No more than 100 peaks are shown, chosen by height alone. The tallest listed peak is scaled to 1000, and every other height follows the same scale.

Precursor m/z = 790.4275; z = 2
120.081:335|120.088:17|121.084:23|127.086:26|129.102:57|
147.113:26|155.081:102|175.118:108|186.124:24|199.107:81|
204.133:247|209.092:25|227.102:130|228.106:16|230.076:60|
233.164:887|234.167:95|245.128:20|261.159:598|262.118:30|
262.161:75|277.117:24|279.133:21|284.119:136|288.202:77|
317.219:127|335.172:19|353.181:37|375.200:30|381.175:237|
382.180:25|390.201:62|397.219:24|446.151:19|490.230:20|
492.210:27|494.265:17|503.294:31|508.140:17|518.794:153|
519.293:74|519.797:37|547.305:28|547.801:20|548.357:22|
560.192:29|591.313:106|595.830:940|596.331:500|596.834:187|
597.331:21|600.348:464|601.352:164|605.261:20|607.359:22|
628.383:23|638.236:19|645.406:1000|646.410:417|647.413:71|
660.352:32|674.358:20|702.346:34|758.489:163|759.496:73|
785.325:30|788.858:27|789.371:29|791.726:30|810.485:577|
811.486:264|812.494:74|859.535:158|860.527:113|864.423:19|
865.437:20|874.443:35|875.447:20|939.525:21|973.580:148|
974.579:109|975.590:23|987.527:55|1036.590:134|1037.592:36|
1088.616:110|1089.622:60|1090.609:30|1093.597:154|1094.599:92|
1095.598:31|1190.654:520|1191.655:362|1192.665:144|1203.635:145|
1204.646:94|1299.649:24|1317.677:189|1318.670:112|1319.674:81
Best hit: LFEPGPEPLPWLGK [near certain]
Mass error: -2.6 ppm | Backbone bonds with an ion: 11 of 13 | Protein: Integrator complex subunit 14 (INTS14, Q96SY0) | Location: 352-365 | Species: Homo sapiens | Observed mass: 1578.840 Da
Ions assigned: y11++ 595.830, a2 233.164, b2 261.159, y7 810.485, y11 1190.654, y11++ M+1 596.331, y5 600.348, y11 M+1 1191.655, imm. F 120.081, y7 M+1 811.486, y2 204.133, EPGP internal 381.175, y11++ M+2 596.834, y5 M+1 601.352, y10 1093.597, y9++ 518.794, y11 M+2 1192.665, y9 1036.590, EP internal 227.102, y3 317.219, PGPEPL internal 591.313, PG internal 155.081, a2 M+1 234.167, y10 M+1 1094.599, EP-CO internal 199.107, b2 M+1 262.161, y7 M+2 812.494, y9++ M+1 519.293, b3 390.201, y1-H2O 129.102, y9++ M+2 519.797, y9 M+1 1037.592, y12++ 660.352, y10 M+2 1095.598, y4 503.294, y10++ 547.305, y1 147.113, PG-CO internal 127.086, EPGP internal M+1 382.180, EP-H2O internal 209.092, FE internal 277.117, y2-H2O 186.124, imm. F M+1 121.084, PLPWL internal 607.359, y8 939.525, y11++ M+3 597.331, EP internal M+1 228.106

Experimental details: Taxon: Homo sapiens. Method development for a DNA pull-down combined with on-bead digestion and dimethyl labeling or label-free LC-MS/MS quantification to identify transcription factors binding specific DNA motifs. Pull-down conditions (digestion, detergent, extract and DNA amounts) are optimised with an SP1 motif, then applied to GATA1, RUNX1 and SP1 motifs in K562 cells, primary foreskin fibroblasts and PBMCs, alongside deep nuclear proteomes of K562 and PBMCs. Conditions of this sample: strain: K562; treatment: none (nuclear proteome); extract: nuclear extract, FASP digest; method: label-free, SAX fractionation; fraction: SAX pH 6. The data were collected using HCD fragmentation.